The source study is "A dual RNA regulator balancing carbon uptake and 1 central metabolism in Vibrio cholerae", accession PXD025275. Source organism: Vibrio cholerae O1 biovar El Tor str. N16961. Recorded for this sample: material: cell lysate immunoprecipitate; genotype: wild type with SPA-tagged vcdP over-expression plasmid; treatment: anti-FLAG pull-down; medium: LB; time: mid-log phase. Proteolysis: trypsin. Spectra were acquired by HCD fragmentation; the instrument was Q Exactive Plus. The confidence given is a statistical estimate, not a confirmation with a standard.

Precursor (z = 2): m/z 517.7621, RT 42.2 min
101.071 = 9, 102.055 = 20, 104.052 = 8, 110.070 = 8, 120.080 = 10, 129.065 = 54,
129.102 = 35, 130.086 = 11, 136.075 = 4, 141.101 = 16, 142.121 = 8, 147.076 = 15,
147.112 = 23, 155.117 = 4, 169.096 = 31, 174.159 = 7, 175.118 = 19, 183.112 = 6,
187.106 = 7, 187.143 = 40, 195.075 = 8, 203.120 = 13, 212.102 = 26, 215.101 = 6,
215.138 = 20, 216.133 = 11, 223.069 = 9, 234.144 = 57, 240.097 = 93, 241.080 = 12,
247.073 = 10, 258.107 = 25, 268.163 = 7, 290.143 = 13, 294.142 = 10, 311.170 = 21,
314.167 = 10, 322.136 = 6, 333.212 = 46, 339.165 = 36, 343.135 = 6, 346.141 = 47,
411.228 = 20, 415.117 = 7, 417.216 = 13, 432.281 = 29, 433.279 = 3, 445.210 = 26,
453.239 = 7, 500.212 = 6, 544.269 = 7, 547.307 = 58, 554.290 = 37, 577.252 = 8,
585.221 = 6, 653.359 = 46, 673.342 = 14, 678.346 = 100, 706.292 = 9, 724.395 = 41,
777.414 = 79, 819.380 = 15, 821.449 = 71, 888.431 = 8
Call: EQVMDVVSK
Match confidence: 99%
Other candidates: none close
Molecular formula: C43H75N11O16S; Precursor error: -1.7 ppm; Bond coverage: 8 of 8; Organism: Vibrio cholerae; Observed mass: 1033.510 Da
Peaks accounted for: {"y6": 678.35, "b2-H2O": 240.10, "y7": 777.41, "y5": 547.31, "y2": 234.14, "int(VMD)": 346.14, "y3": 333.21, "b3-H2O": 339.17, "y1-H2O": 129.10, "int(VS-H2O)": 169.10, "y4": 432.28, "int(VMDV)": 445.21, "b2": 258.11, "y1": 147.11, "a1": 102.06, "b2-NH3": 241.08, "y1-NH3": 130.09, "y2-H2O": 216.13, "int(MD)": 247.07, "int(DVV)": 314.17, "imm Q": 101.07, "imm M": 104.05, "y8^2+": 453.24, "int(VS)": 187.11, "int(DV)": 215.10}